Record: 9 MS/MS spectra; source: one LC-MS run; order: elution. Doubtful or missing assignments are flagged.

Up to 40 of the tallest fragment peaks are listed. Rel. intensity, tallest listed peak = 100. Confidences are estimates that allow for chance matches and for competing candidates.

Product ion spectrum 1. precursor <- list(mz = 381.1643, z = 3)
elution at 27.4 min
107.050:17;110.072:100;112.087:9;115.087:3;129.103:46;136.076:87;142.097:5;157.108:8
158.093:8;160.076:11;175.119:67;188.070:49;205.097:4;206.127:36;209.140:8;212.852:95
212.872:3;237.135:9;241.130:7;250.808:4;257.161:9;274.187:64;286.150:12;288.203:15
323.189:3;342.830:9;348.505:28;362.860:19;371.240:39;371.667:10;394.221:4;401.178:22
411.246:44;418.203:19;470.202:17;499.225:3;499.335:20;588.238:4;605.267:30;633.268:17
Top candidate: REDS[Phospho]YHVR
Match confidence: 99%
Mods: phosphorylation on S4 | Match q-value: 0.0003 | Precursor neutral mass: 1140.471 Da
Peaks accounted for: immonium H 110.072, immonium R-NH3 112.087, immonium Y 136.076, y(1)-H2O 157.108, y(1)-NH3 158.093, y(1) 175.119, y(3) 2+ 206.127, int HV-CO 209.140, int HV 237.135, y(2)-NH3 257.161, y(2) 274.187, b(2) 286.150, parent-H3PO4 3+ 348.505, y(3)-NH3 394.221, b(3) 401.178, y(3) 411.246, b(4)-H3PO4 470.202, b(5)-H3PO4 633.268

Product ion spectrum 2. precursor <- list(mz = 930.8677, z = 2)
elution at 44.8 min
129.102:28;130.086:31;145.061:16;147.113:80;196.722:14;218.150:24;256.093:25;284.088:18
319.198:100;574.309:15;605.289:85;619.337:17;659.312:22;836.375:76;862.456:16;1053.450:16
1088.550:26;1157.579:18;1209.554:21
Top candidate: GSEGDC[Carbamidomethyl]S[Phospho]PEDKNSVTAK
Match confidence: 99%
Mods: carbamidomethylation on C6 and phosphorylation on S7 | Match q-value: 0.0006 | Precursor neutral mass: 1859.721 Da
Peaks accounted for: y(1)-H2O 129.102, y(1)-NH3 130.086, b(2) 145.061, y(1) 147.113, y(2) 218.150, b(3)-H2O 256.093, y(3) 319.198, y(6) 619.337, y(12)-H3PO4 2+ 659.312, y(8) 862.456, y(10) 1088.550, y(11)-H3PO4 1157.579

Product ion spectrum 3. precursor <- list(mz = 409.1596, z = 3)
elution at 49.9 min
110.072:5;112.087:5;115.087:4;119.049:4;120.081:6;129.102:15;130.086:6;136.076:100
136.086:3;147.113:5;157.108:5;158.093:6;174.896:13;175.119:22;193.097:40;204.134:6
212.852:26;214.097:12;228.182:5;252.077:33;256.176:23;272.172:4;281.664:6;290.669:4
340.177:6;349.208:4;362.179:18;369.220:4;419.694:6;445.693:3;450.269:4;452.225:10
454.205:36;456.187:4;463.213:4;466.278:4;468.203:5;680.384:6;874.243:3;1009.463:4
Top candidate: GYS[Phospho]DRDGYGR
Match confidence: 95%
Mods: phosphorylation on S3 | Precursor neutral mass: 1224.457 Da
Peaks accounted for: immonium R-NH3 112.087, immonium Y 136.076, y(1)-H2O 157.108, y(1)-NH3 158.093, y(1) 175.119, a(2) 193.097, y(6) 2+ 362.179, y(7) 2+ 419.694, y(4) 452.225, y(8)-H3PO4 2+ 454.205

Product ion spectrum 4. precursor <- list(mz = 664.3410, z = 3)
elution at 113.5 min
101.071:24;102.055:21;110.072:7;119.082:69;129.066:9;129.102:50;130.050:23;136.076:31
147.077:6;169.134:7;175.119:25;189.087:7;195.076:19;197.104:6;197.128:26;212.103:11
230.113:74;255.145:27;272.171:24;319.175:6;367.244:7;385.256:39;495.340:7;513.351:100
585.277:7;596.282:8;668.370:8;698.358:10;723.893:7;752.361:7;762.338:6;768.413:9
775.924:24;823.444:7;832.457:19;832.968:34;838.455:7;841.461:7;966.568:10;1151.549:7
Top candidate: TQLSQGRSS[Phospho]PQLDPLRK
Match confidence: 60%
Runners-up: TQLSQGRS[Phospho]SPQLDPLRK (confidence 20%); TQLS[Phospho]QGRSSPQLDPLRK (confidence 10%)
The site of the modification is ambiguous.
Precursor neutral mass: 1990.001 Da
Peaks accounted for, taking the likeliest candidate: immonium Q 101.071, y(1)-H2O 129.102, b(2)-H2O 212.103, b(2) 230.113, int PLR 367.244, y(4)-H2O 495.340, y(4) 513.351, y(12)-H3PO4 2+ 668.370, y(14)-H3PO4 2+ 775.924, y(15)-H3PO4 2+ 832.457, y(8) 966.568

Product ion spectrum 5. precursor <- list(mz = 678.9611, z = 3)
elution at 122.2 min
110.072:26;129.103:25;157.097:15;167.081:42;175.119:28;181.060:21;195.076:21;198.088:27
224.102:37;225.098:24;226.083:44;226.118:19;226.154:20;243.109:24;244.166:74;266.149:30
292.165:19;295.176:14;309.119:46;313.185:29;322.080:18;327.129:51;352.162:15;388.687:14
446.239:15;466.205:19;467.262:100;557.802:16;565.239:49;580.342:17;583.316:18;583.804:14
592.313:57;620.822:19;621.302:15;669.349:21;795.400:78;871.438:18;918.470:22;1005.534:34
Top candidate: QNTAS[Phospho]PGSPVNSHLPGS[Phospho]PK
Match confidence: 70%
Runners-up: QNTASPGS[Phospho]PVNSHLPGS[Phospho]PK (confidence 20%)
The site of the modification is ambiguous.
Precursor neutral mass: 2033.861 Da
Peaks accounted for, taking the likeliest candidate: immonium H 110.072, y(1)-H2O 129.103, y(3)-H3PO4 2+ 157.097, b(2)-H2O 225.098, b(2)-NH3 226.083, y(2)-H2O 226.154, b(2) 243.109, y(2) 244.166, y(3)-H3PO4 313.185, int S[Phospho]PG 322.080, b(3)-NH3 327.129, y(5)-H3PO4 467.262, y(11)-H3PO4 2+ 557.802, y(5) 565.239, y(6)-H3PO4 580.342, y(9)-H3PO4 918.470

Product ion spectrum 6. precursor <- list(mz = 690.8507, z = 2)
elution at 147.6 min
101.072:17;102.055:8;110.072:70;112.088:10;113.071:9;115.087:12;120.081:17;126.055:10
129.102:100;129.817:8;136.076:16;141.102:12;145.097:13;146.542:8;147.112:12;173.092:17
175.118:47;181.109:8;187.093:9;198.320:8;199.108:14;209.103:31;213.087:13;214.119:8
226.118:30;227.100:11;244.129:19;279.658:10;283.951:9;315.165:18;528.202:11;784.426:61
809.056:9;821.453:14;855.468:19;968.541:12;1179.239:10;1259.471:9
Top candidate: TAAALAPAS[Phospho]LTSAR
Match confidence: 60%
Runners-up: TAAALAPASLT[Phospho]SAR (confidence 25%); TAAALAPASLTS[Phospho]AR (confidence 5%)
The site of the modification is ambiguous.
Precursor neutral mass: 1379.687 Da
Peaks accounted for, taking the likeliest candidate: immonium R-NH3 112.088, a(2) 145.097, b(2) 173.092, y(1) 175.118, int AAA 214.119, b(3)-H2O 226.118, b(3) 244.129, b(4) 315.165, y(8)-H3PO4 784.426, y(9)-H3PO4 855.468, y(10)-H3PO4 968.541

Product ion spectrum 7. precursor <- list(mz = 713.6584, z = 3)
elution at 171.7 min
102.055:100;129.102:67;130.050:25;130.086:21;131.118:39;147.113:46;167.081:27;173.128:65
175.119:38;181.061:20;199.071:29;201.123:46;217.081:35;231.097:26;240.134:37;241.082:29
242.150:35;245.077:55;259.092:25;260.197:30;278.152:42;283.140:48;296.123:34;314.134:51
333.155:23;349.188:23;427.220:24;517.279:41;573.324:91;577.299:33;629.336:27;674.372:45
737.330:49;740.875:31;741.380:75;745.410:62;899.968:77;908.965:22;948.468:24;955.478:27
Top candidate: IDT[Phospho]PPAC[Carbamidomethyl]TEESIATPSEIK
Match confidence: 50%
Runners-up: IDTPPAC[Carbamidomethyl]TEES[Phospho]IATPSEIK (confidence 30%); IDTPPAC[Carbamidomethyl]T[Phospho]EESIATPSEIK (confidence 5%)
The site of the modification is ambiguous.
Precursor neutral mass: 2137.953 Da
Peaks accounted for, taking the likeliest candidate: immonium E 102.055, y(1)-H2O 129.102, y(1)-NH3 130.086, y(1) 147.113, a(2) 201.123, y(2) 260.197, int PSE-H2O 296.123, int PSE 314.134, int PSEI 427.220, y(5) 573.324, b(6)-H3PO4 577.299, y(6) 674.372, b(7)-H3PO4 737.330, y(7) 745.410

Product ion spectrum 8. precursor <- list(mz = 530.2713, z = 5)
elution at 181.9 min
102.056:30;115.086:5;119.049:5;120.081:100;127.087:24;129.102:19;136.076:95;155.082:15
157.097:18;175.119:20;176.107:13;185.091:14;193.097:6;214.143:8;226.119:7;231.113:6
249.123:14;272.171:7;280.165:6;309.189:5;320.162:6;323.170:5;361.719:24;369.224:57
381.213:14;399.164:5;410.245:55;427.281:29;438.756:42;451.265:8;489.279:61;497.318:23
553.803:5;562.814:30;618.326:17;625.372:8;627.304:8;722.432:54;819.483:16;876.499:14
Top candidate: SPLT[Phospho]PEKEVGYLEFTGPPQKPPR
Match confidence: 75%
Runners-up: S[Phospho]PLTPEKEVGYLEFTGPPQKPPR (confidence 20%)
The site of the modification is ambiguous.
Precursor neutral mass: 2646.320 Da
Peaks accounted for, taking the likeliest candidate: immonium E 102.056, immonium F 120.081, int GP-CO 127.087, immonium Y 136.076, int GP 155.082, a(2) 157.097, y(1) 175.119, b(2) 185.091, int PQ 226.119, int FT-H2O 231.113, int FT 249.123, y(2) 272.171, b(3)-H2O 280.165, int VGY 320.162, int PPQ 323.170, y(6) 2+ 361.719, y(3) 369.224, b(4)-H3PO4 381.213, y(7) 2+ 410.245, y(8) 2+ 438.756, int PPQK 451.265, y(9) 2+ 489.279, y(4) 497.318, y(10)-H2O 2+ 553.803, y(10) 2+ 562.814, y(11)-H2O 2+ 618.326, y(5) 625.372, y(6) 722.432, y(7) 819.483, y(8) 876.499

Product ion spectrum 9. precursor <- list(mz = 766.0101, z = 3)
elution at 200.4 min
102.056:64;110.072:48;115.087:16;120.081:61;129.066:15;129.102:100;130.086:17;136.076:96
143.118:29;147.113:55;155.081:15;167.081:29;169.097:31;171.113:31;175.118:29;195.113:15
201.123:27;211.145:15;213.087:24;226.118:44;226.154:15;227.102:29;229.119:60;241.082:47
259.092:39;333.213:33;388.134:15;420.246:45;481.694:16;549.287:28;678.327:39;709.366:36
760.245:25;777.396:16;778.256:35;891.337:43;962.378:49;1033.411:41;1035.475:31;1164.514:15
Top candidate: RGSM[Oxidation]SY[Phospho]LAAVEEEVEESSVK
Match confidence: 95%
Mods: oxidation on M4 and phosphorylation on Y6 | Precursor neutral mass: 2295.008 Da
Peaks accounted for: immonium E 102.056, y(1)-H2O 129.102, y(1)-NH3 130.086, immonium Y 136.076, int AV-CO 143.118, y(1) 147.113, int AV 171.113, int VE-CO 201.123, int VE 229.119, int EE-H2O 241.082, int EE 259.092, y(3) 333.213, int EEE 388.134, y(4) 420.246, b(8) 2+ 481.694, y(5) 549.287, y(6) 678.327, b(6)-H2O 760.245, y(7) 777.396, b(6) 778.256, b(7) 891.337, b(8) 962.378, b(9) 1033.411, y(9) 1035.475, y(10) 1164.514

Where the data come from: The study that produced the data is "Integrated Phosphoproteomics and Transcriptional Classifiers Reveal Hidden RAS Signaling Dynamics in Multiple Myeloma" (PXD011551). The sample originates from Homo sapiens. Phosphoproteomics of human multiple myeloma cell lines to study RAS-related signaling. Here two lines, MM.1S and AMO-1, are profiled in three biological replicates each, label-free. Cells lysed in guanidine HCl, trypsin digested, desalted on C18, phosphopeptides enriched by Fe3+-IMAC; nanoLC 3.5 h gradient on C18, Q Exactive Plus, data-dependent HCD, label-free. Conditions of this sample: health: multiple myeloma; strain: MM.1S; extract: phosphopeptide enrichment (Fe3+-IMAC). The enzyme used for digestion was trypsin. Recorded with HCD fragmentation (instrument: Q Exactive Plus).